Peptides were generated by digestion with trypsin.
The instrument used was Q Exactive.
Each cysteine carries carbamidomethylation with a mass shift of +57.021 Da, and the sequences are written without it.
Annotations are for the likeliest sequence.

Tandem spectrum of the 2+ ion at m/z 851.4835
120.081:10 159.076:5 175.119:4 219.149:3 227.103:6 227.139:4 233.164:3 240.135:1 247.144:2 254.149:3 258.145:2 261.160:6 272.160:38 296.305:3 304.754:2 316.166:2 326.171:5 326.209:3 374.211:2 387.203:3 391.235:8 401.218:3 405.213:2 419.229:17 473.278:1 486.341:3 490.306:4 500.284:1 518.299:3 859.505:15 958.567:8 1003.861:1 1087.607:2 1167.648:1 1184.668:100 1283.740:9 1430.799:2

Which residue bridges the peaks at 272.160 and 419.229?
The gap amounts to 147.069; the matching residue is phenylalanine (F) at residue mass 147.068.

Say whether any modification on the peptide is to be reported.
No reportable modification.

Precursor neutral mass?
Subtract 1.00728 from the m/z and multiply the result by 2: 1700.952 Da.

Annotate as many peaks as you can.
- y1 +R, 175.12
- y4 +VLV, 486.34
- y7 +PFE, 859.51
- y8 +V, 958.57
- y9 +E, 1087.61
- y10 +P, 1184.67
- y11 +V, 1283.74
- y12 +F, 1430.80
- b2 +SA, 159.08
- b3 +L, 272.16
- b4 +F, 419.23
- b5 +V, 518.30
- y10-NH3, 1167.65
- b3-H2O, 254.15
- b4-H2O, 401.22
- b5-H2O, 500.28
- a4, 391.24
- a5, 490.31
- int FV-CO, 219.15
- int PE, 227.10
- int LF-CO, 233.16
- int FV, 247.14
- int LF, 261.16
- int VPE, 326.17
- immonium F, 120.08

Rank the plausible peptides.
SALFVPEVPFEVLVR [confident, 99%]

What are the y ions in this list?
y1, y4, y7, y8, y9, y10, y11 and y12.

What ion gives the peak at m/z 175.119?
You are looking at y1 at m/z 175.119, which corresponds to the last residue (R), charge 1+.

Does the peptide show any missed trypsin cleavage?
No missed cleavages.